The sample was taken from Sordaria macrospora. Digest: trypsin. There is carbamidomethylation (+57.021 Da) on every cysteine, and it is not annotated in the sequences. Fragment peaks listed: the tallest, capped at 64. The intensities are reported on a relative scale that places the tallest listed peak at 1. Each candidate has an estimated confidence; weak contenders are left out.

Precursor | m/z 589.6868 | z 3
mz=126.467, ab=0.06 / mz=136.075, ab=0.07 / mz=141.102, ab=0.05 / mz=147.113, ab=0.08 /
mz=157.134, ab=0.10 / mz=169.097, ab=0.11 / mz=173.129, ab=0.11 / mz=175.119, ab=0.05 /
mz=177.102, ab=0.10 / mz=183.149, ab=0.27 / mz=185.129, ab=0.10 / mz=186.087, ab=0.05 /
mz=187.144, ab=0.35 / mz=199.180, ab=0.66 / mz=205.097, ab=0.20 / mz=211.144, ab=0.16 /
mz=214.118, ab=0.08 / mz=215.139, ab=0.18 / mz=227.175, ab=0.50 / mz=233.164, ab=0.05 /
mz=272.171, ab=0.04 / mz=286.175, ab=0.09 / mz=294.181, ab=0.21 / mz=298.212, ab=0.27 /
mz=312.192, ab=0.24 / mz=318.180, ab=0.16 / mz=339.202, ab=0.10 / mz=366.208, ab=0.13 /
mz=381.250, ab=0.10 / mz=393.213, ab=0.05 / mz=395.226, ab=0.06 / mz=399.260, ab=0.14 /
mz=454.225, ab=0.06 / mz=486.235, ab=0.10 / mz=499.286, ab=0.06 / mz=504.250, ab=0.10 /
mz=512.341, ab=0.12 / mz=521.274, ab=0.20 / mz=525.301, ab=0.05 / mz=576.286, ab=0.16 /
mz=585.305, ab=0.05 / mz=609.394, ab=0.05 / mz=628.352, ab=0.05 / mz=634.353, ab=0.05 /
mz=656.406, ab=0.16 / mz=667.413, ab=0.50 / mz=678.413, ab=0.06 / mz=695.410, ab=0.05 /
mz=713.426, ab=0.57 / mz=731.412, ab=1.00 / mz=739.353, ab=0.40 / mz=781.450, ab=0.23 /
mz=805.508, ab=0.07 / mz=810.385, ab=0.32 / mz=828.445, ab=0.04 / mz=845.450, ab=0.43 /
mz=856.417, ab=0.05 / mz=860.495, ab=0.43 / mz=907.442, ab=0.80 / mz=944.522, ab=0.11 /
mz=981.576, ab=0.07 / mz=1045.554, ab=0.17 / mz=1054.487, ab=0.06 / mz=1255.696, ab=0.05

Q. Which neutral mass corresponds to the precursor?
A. Applying (m/z − 1.00728) × 3 yields 1766.039 Da.

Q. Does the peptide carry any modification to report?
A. Yes - oxidation on M14.

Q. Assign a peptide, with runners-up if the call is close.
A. LLAITPITVNPIQM[+15.9949]VK [0.95]

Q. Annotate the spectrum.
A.
147.11,y1
393.21,y3
521.27,y4
634.35,y5
731.41,y6
366.21,y6++
845.45,y7
944.52,y8
1045.55,y9
1255.70,y11
628.35,y11++
227.18,b2
298.21,b3
512.34,b5
609.39,b6
504.25,y4-NH3
667.41,y6-CH4SO
781.45,y7-CH4SO
805.51,b8-H2O
199.18,a2
286.18,int AIT
294.18,int ITP-H2O
312.19,int ITP
339.20,int PIQ
399.26,int LAIT
486.24,int PIQM[+15.9949]
525.30,int PITVN
585.31,int PIQM[+15.9949]V
Likely also present: GFLFGPSLALR [z=2] - y1 175.12, b2 205.10, b3 318.18, y6 656.41, y7 713.43, y8 860.50